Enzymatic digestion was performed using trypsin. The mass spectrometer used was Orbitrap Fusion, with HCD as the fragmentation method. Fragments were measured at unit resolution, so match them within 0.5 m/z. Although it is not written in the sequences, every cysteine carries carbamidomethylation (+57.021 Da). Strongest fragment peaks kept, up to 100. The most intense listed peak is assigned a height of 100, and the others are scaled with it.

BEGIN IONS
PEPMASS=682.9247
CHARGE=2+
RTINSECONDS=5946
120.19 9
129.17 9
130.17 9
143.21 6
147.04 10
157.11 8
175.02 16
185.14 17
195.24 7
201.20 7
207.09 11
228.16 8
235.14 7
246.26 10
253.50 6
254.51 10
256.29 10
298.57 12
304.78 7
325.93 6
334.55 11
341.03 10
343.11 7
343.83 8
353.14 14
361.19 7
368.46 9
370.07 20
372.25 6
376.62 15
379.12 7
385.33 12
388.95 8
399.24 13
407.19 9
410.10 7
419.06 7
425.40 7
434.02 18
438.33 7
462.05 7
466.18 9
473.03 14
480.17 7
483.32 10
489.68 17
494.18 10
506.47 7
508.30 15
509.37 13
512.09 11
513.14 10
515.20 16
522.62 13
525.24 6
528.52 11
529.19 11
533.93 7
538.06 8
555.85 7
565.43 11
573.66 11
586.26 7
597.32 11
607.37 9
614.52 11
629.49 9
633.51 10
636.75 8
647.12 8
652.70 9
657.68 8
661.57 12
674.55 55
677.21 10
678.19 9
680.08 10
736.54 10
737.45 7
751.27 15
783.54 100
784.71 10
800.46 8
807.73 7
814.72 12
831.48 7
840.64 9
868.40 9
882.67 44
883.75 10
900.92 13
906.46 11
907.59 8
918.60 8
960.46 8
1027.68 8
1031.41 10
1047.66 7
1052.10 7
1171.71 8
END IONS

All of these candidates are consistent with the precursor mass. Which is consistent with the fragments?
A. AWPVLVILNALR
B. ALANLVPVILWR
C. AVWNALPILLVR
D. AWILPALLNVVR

B; ALANLVPVILWR.

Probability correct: 0.99
Identified fragments:
y1 175.02
b2 185.14
a3 228.16
b3 256.29
y2-H2O 343.11
b4-NH3 353.14
y2 361.19
b4 370.07
b5-NH3 466.18
b5 483.32
b6-NH3 565.43
y6 783.54
y6 13C 784.71
y7 882.67
y7 13C 883.75